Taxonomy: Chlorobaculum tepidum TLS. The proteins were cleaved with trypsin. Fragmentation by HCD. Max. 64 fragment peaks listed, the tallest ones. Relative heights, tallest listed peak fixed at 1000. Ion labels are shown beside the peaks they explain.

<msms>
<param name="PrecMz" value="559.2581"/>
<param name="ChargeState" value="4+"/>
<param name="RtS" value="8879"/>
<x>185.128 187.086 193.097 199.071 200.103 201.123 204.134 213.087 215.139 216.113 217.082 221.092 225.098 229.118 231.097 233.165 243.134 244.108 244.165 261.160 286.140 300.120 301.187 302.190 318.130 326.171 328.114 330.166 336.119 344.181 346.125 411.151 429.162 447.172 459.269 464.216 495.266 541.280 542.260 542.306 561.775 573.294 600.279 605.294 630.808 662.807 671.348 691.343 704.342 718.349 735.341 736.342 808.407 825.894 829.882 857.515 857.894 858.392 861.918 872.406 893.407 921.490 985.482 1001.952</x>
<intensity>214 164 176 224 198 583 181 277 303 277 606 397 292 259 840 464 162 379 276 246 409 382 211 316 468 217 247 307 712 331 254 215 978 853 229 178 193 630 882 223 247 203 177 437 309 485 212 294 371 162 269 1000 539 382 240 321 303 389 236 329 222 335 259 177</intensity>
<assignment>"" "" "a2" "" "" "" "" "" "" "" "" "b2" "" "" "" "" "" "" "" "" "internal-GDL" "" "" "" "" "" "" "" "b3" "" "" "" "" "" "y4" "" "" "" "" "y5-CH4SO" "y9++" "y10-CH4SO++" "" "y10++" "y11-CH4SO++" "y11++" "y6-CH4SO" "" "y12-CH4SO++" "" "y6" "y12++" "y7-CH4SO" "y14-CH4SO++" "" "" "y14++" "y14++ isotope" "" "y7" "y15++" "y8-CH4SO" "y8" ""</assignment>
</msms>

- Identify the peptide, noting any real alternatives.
  1. YGDLAGWFDSHLHEM[Oxidation]GLNR, probability 99%

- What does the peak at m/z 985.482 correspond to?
  m/z 985.482 represents y8, namely the last 8 residues (LHEMGLNR), charge 1+.

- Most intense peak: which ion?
  That's y12++ at m/z 736.342, in other words the last 12 residues (FDSHLHEMGLNR), charge 2+.

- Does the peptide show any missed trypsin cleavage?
  Zero.